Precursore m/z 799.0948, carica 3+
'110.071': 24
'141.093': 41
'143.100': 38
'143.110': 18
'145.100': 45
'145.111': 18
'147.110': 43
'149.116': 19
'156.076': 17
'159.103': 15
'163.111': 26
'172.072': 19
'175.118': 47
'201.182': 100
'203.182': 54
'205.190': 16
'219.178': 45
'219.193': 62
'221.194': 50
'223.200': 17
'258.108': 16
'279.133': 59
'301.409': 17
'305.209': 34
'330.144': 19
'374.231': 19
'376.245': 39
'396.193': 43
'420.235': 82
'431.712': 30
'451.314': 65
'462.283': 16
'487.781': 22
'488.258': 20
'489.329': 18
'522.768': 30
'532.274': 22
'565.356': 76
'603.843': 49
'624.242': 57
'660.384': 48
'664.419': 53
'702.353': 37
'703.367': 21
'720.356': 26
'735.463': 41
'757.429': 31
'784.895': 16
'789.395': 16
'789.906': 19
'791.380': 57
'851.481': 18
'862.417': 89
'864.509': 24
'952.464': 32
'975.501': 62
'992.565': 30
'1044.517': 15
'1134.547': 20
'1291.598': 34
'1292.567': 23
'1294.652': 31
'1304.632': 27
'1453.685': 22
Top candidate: [iTRAQ8plex]-DEGNAALSAGNVQEAVNK[iTRAQ8plex] (99%)
Modified residues: an iTRAQ 8-plex tag on the N-terminus and an iTRAQ 8-plex tag on K18
Elemental formula: C86[13C]14H167N29[15N]2O36
Calculated mass: 2394.2600 Da
Mass error: +1.1 ppm
Intensity explained: 31%
Protein match: Putative stress-induced-phosphoprotein 1 (C7M84_005986, A0A423TG20)
Taxon: Penaeus vannamei
Order not fixed by the main ion series: E2-N4, S8-N11
Identified fragments:
- whole tag, 305.21
- b1, 420.24
- y1, 451.31
- y6-H2O++, 487.78
- y2, 565.36
- y3, 664.42
- b4, 720.36
- y4, 735.46
- b5, 791.38
- b6, 862.42
- y5, 864.51
- b7, 975.50
- y6, 992.57
- b8-H2O, 1044.52
- b11, 1304.63

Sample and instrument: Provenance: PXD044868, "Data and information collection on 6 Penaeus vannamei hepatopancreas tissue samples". The sample originates from Penaeus vannamei. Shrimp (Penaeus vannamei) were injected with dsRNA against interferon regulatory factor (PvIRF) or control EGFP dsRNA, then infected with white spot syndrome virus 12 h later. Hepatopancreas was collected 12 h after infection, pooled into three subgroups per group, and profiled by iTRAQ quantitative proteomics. The digest was prepared with trypsin. Acquired on Q Exactive HF.